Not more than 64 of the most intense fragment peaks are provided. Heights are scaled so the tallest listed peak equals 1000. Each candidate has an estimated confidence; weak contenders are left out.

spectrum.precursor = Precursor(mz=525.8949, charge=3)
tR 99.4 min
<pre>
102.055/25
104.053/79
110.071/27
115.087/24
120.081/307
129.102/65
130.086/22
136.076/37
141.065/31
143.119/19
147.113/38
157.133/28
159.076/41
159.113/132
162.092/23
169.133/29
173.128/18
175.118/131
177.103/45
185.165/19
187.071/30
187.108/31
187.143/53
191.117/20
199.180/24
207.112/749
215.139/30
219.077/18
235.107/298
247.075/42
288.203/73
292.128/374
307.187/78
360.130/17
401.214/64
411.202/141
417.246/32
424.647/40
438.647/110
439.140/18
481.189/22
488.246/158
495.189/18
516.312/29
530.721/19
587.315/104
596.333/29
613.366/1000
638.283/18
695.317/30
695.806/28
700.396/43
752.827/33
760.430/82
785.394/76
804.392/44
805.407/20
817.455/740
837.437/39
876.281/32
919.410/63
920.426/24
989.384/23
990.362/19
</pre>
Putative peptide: ADNFNFELVSPER and a calcium ion in place of two protons (+37.947 Da), position not fixed by the fragments
Reliability: likely, 75%
Not ruled out: none of these [long shot, 25%]
Identified fragments: Imm-E 102.055, Imm-F 120.081, a2 159.076, y1 175.118, b2 187.071, y3 401.214, y4 488.246, y5 587.315, y10++ 638.283, y11++ 695.317, y6 700.396, y12++ 752.827, b7 876.281

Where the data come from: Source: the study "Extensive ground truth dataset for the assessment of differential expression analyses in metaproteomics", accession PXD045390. Digestion was done with trypsin. MS2 spectra: HCD, acquired on Orbitrap Exploris 480.